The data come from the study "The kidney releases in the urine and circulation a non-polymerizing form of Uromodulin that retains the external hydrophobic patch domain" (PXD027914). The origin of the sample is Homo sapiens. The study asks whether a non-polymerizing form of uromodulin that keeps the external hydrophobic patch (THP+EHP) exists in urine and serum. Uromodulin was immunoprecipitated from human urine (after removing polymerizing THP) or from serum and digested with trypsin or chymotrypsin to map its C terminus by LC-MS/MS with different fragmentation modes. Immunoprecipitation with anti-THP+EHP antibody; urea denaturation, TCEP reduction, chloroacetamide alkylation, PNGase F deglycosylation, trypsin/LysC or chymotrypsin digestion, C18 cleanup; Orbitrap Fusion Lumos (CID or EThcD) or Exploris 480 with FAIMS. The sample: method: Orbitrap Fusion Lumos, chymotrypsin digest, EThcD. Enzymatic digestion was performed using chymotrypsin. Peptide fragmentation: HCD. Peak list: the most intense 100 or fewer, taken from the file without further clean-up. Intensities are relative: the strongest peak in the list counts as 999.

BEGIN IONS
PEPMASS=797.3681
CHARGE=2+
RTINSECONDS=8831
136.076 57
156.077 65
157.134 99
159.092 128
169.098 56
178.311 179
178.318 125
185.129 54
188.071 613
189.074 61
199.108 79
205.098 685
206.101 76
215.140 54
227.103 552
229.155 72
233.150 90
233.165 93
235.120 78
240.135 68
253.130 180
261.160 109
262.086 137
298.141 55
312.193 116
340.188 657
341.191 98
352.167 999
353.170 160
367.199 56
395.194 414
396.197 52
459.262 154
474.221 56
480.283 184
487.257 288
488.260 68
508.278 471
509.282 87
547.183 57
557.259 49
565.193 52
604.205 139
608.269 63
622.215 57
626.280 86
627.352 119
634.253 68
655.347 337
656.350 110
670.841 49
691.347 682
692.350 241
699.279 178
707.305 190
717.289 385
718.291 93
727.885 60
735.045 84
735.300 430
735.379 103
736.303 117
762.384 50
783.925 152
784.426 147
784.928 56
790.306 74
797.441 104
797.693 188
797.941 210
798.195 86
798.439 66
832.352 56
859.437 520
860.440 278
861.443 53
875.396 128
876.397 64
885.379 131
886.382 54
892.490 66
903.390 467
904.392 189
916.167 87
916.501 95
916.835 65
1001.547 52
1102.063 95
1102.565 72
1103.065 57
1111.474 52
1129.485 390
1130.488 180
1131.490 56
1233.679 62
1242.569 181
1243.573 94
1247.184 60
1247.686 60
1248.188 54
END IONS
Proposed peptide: TC[Carbamidomethyl]SSEGLPAPEIFW
Certainty: almost certain
Other possibilities: none close
Modifications: carbamidomethylation on C2; Elemental formula: C72H104N16O23S; Theoretical neutral mass: 1592.7181 Da; Precursor mass error: +2.2 ppm; Share of listed intensity explained: 68%; Bond coverage: 9 of 13; Protein: Vascular cell adhesion protein 1 (VCAM1, P19320); Measured neutral mass: 1592.722 Da; Stretches of unproven order: T1-C2, S3-E5, P10-E11
Assigned peaks:
  159.092 imm(W)
  169.098 int PA
  199.108 int PE-28
  205.098 y1
  206.101 y1 M+1
  227.103 int PE
  233.165 int IF-28
  261.160 int IF
  262.086 b2
  298.141 int APE
  340.188 int PEI
  341.191 int PEI M+1
  352.167 y2
  353.170 y2 M+1
  395.194 int PAPE
  396.197 int PAPE M+1
  487.257 int PEIF
  488.260 int PEIF M+1
  508.278 int PAPEI
  509.282 int PAPEI M+1
  547.183 b5-18
  565.193 b5
  604.205 b6-18
  622.215 b6
  655.347 int PAPEIF
  656.350 int PAPEIF M+1
  691.347 y5
  692.350 y5 M+1
  707.305 a7
  717.289 b7-18
  718.291 b7-18 M+1
  735.300 b7
  736.303 b7 M+1
  762.384 y6
  832.352 b8
  859.437 y7
  860.440 y7 M+1
  861.443 y7 M+2
  875.396 a9
  876.397 a9 M+1
  885.379 b9-18
  886.382 b9-18 M+1
  903.390 b9
  904.392 b9 M+1
  1111.474 b11-18
  1129.485 b11
  1130.488 b11 M+1
  1131.490 b11 M+2
  1242.569 b12
  1243.573 b12 M+1